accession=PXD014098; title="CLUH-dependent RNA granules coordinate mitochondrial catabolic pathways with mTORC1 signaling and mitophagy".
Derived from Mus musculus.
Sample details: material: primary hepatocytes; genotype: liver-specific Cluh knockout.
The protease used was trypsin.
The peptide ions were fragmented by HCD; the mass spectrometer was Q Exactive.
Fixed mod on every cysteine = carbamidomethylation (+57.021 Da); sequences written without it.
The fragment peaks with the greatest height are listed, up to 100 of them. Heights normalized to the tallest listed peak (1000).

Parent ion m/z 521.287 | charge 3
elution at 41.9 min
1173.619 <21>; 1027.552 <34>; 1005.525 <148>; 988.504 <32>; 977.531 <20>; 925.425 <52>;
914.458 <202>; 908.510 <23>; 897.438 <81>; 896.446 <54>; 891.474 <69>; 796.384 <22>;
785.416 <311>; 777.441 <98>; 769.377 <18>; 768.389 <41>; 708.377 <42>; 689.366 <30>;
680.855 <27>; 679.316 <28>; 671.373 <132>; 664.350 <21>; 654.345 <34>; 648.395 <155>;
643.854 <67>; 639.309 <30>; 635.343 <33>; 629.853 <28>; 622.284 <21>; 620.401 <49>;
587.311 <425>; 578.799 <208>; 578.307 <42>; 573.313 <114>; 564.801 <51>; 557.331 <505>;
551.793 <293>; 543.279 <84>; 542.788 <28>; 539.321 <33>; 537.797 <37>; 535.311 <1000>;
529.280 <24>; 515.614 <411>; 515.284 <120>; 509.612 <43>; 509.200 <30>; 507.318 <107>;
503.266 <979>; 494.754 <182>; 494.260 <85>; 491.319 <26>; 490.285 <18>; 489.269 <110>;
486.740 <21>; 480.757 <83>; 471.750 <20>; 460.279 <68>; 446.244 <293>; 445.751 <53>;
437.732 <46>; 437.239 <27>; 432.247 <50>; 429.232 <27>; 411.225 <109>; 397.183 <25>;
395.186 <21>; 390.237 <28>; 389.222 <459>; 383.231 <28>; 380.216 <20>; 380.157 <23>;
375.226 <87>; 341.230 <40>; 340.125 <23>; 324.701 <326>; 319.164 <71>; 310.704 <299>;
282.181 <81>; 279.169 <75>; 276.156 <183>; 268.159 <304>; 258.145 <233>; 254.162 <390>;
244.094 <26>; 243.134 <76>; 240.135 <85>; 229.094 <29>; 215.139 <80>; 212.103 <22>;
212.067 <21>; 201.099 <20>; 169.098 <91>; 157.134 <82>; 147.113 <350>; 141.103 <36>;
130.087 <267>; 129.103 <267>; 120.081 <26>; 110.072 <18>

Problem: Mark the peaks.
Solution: y1 = 147.113, y2 = 276.156, y4 = 460.279, y5 = 557.331, y5²⁺ = 279.169, y6 = 671.373, y7 = 785.416, y8 = 914.458, y9 = 1027.552, y12²⁺ = 689.366, b3 = 341.230, b5 = 535.311, b5²⁺ = 268.159, b6 = 648.395, b6²⁺ = 324.701, b7 = 777.441, b7²⁺ = 389.222, b8 = 891.474, b8²⁺ = 446.244, b9 = 1005.525, b9²⁺ = 503.266, b10²⁺ = 551.793, b11 = 1173.619, b11²⁺ = 587.311, b12²⁺ = 643.854, b13²⁺ = 708.377, y1-H2O = 129.103, y1-NH3 = 130.087, y2-H2O = 258.145, y5-H2O = 539.321, y6-NH3 = 654.345, y7-NH3 = 768.389, y8-H2O = 896.446, y8-NH3 = 897.438, y12-NH3²⁺ = 680.855, b7-H2O²⁺ = 380.216, b8-H2O²⁺ = 437.239, b8-NH3²⁺ = 437.732, b9-NH3 = 988.504, b9-H2O²⁺ = 494.260, b9-NH3²⁺ = 494.754, b10-H2O²⁺ = 542.788, b10-NH3²⁺ = 543.279, b11-H2O²⁺ = 578.307, b11-NH3²⁺ = 578.799, b12-NH3²⁺ = 635.343, a2 = 157.134, a5 = 507.318, a6 = 620.401, a9 = 977.531, parent-H2O³⁺ = 515.284, parent-NH3³⁺ = 515.614, internal PA-CO = 141.103, internal PA = 169.098, internal NN-CO = 201.099, internal NP = 212.103, internal LE-CO = 215.139, internal NN = 229.094, internal LE = 243.134, internal EN = 244.094, internal PAL = 282.181, internal NNPA = 397.183, internal PALE = 411.225, H immonium = 110.072

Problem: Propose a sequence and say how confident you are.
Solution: AIRGHLENNPALEK, probability 99%